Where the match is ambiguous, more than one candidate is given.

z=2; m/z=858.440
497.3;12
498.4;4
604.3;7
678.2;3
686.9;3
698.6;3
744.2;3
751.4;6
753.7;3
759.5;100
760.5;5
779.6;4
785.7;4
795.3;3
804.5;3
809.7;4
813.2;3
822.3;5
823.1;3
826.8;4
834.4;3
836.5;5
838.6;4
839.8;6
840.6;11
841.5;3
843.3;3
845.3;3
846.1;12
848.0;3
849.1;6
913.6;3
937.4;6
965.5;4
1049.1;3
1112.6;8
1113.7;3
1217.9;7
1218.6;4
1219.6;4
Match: VVPQAGQVWFPDSASK
Est. probability: 90%
Alternative assignments: none close
Modifications: none
Calculated monoisotopic mass: 1714.8679 Da
Intensity explained: 47%
Cleavages seen: 4 of 15
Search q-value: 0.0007
Taxon: Ceratopteris richardii
Peak identities:
604.3: y6+
751.4: y7+
759.5: y14++
937.4: y8+
965.5: b9+
1112.6: b10+
1113.7: b10+ iso1

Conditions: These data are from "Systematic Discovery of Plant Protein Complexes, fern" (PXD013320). Material from Ceratopteris richardii was analysed. Recorded for this sample: run type: fraction series; material: frond extract; extract: native extract, size exclusion chromatography. Digestion protease: trypsin. Note that the instrument was Orbitrap Fusion. Fragment tolerance: 0.5 m/z.